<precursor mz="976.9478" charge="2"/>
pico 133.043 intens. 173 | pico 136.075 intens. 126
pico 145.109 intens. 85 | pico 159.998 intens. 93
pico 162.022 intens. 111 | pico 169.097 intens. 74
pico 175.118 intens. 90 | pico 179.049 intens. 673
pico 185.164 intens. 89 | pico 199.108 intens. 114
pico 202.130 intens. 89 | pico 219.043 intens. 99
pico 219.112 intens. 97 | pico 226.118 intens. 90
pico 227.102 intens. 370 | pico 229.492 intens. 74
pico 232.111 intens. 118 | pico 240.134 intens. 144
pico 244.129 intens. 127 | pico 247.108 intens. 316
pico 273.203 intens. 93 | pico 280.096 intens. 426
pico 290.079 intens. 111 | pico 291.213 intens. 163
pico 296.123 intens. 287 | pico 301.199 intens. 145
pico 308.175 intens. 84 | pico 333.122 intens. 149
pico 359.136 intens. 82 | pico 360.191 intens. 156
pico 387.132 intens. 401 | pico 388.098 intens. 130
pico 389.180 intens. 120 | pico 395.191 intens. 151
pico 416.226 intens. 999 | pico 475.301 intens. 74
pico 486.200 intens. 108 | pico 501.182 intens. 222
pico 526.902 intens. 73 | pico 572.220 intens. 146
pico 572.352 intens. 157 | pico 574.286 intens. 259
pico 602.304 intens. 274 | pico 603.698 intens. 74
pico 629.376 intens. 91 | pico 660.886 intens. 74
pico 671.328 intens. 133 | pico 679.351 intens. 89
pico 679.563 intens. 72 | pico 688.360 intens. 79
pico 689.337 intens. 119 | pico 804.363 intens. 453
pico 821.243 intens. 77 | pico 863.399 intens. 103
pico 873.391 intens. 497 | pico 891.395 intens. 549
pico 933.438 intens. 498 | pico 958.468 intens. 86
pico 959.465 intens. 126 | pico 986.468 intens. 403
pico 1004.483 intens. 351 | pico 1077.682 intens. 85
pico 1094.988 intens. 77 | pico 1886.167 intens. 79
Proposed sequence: [+144.1021]-GVDWSDSLPEC[+57.0215]VIATC[+57.0215]
Chance of being right: 0.99
Molecular formula: C80[13C]3H129N20[15N]O29S2; Theoretical neutral mass: 1951.8777 Da; Protein's organism: Mus musculus; Peptide ends: one end was not made by the enzyme; Order taken from the database: P9-A14
What each peak is:
179.049,y1
280.096,y2
202.130,b1
301.199,b2
416.226,b3
602.304,b4
689.337,b5
804.363,b6
891.395,b7
1004.483,b8
333.122,y3-H2O
671.328,b5-H2O
873.391,b7-H2O
986.468,b8-H2O
273.203,a2
863.399,a7
199.108,internal PE-CO
227.102,internal PE
290.079,internal EC[+57.0215]
387.132,internal PEC[+57.0215]
486.200,internal PEC[+57.0215]V
133.043,imm(C(cam))
145.109,tag ion

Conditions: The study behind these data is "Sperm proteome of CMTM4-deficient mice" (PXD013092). The biological source of the sample is Mus musculus. Conditions of this sample: material: sperm; itraq mix: Cmtm4 knockout and wild type. Digestion was done with trypsin. The instrument used was Q Exactive.